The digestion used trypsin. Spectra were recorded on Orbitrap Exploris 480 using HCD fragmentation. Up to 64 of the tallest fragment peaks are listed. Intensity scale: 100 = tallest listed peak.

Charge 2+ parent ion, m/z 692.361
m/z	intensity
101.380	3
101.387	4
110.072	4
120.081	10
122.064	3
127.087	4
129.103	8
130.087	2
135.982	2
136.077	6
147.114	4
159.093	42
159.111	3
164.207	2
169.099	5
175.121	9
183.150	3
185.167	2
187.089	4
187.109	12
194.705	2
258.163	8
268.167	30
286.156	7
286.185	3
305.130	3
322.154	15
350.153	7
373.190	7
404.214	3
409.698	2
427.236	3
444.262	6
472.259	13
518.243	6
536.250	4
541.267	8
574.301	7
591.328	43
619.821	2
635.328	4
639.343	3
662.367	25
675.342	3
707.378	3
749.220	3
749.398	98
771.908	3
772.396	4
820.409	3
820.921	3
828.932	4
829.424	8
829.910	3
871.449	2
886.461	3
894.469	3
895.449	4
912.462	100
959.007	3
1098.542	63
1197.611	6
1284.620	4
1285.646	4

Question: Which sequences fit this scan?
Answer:
1. VSVWYSAPTAFR, 99%

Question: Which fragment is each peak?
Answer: 120.081 -> Imm-F | 136.077 -> Imm-Y | 159.093 -> Imm-W | 159.111 -> a2+ | 169.099 -> b2-H2O+ | 175.121 -> y1+ | 187.109 -> b2+ | 258.163 -> int VW-CO | 268.167 -> b3-H2O+ | 286.156 -> int VW | 322.154 -> int WY-CO | 350.153 -> int WY | 373.190 -> int SVW | 444.262 -> a4+ | 472.259 -> b4+ | 536.250 -> int SVWY | 541.267 -> y9-NH3++ | 574.301 -> y5-NH3+ | 591.328 -> y5+ | 635.328 -> b5+ | 662.367 -> y6+ | 749.398 -> y7+ | 895.449 -> y8-NH3+ | 912.462 -> y8+ | 1098.542 -> y9+ | 1197.611 -> y10+

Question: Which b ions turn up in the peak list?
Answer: b2, b4 and b5.

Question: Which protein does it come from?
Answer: acetate--CoA ligase (acsA, A0A6N7IRQ5, Desulfofundulus thermobenzoicus), residues 293 to 304 (shared; other genes: 1).

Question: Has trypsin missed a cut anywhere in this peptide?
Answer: No missed sites.

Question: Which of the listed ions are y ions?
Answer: y1, y5, y6, y7, y8, y9 and y10.